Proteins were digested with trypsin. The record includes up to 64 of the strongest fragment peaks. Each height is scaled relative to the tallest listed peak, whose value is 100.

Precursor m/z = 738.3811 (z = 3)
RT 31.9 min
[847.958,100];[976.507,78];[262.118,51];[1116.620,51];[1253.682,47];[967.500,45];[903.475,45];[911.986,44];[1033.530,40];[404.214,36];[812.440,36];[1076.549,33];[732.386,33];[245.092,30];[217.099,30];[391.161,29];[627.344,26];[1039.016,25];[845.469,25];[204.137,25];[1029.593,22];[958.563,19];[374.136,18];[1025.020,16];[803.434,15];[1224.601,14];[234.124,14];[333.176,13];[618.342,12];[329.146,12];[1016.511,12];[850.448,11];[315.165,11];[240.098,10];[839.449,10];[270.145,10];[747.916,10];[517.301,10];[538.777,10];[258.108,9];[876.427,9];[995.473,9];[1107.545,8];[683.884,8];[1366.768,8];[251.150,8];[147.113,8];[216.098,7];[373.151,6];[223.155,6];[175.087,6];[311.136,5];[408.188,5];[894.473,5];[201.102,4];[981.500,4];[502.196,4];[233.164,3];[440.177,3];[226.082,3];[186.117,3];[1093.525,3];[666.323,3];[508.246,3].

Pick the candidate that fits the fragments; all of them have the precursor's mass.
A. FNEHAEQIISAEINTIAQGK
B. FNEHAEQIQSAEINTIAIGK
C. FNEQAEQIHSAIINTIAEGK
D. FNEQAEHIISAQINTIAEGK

FNEQAEQIHSAIINTIAEGK, choice C.

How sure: almost certain, 99%
Annotation: 147.11 = y1, 204.14 = y2, 216.10 = internal-NT, 223.16 = internal-IH-CO, 234.12 = a2, 240.10 = internal-EQ-H2O, 245.09 = b2-NH3, 251.15 = internal-IH, 258.11 = internal-EQ, 262.12 = b2, 311.14 = internal-EQA-H2O, 315.17 = y3-H2O, 329.15 = internal-EQA, 333.18 = y3, 373.15 = b3-H2O, 374.14 = b3-NH3, 391.16 = b3, 404.21 = y4, 502.20 = b4-NH3, 517.30 = y5, 618.34 = y6, 627.34 = y12^2+, 683.88 = y13^2+, 732.39 = y7, 747.92 = y14^2+, 803.43 = y15-H2O^2+, 812.44 = y15^2+, 839.45 = y16-NH3^2+, 845.47 = y8, 847.96 = y16^2+, 903.48 = y17-NH3^2+, 911.99 = y17^2+, 958.56 = y9, 967.50 = y18-H2O^2+, 976.51 = y18^2+, 1029.59 = y10, 1033.53 = y19^2+, 1116.62 = y11, 1253.68 = y12, 1366.77 = y13